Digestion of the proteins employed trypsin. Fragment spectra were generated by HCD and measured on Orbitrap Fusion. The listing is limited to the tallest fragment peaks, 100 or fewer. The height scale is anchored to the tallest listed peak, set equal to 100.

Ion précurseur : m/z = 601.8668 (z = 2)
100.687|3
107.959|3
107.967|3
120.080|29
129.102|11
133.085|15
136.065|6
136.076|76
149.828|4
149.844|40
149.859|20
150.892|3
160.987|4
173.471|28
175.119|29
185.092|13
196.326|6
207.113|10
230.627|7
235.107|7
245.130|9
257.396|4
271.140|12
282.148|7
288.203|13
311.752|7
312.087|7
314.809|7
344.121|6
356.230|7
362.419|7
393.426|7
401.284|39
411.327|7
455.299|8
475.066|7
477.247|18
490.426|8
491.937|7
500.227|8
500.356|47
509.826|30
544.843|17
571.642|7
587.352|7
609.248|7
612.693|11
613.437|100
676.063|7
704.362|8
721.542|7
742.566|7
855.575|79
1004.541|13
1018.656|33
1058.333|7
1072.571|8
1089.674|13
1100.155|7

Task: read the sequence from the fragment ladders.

The 2+ precursor ion, m/z 601.8668, has neutral mass 1201.719 Da.

Series: y; read from: C-terminus; start: water plus a proton (19.018):
y1 175.119: +156.101 = R
y2 288.203: +113.084 = L/I
y3 401.284: +113.081 = L/I
y4 500.356: +99.072 = V
y5 613.437: +113.081 = L/I
y ion 855.575: +242.138 = possibly E + L/I, or K + N (order not shown)
y ion 1089.674: +234.099 = possibly A + Y, or F + S, or H + P (order not shown)
Step from the final y ion to the whole peptide (MH+): 113.05 = A with the terminal +42.01

So far the sequence reads (ac)-A[234.099 Da][242.138 Da]LVLLR, with masses in place of the unread parts. Leu and Ile weigh the same, so both are written L.

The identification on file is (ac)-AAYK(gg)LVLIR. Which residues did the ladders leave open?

234.099: AY, 234.100 by calculation
242.138: K(gg), 242.138 by calculation
Peptide mass: 1201.718 Da (calculated).

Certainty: 99%
Peak labels:
136.076  immonium Y
175.119  y1
185.092  b2
207.113  internal AY-CO
235.107  internal AY
288.203  y2
356.230  internal K(gg)L
401.284  y3
455.299  internal K(gg)LV
477.247  internal AYK(gg)
500.356  y4
509.826  y7²⁺
613.437  y5
855.575  y6
1089.674  y8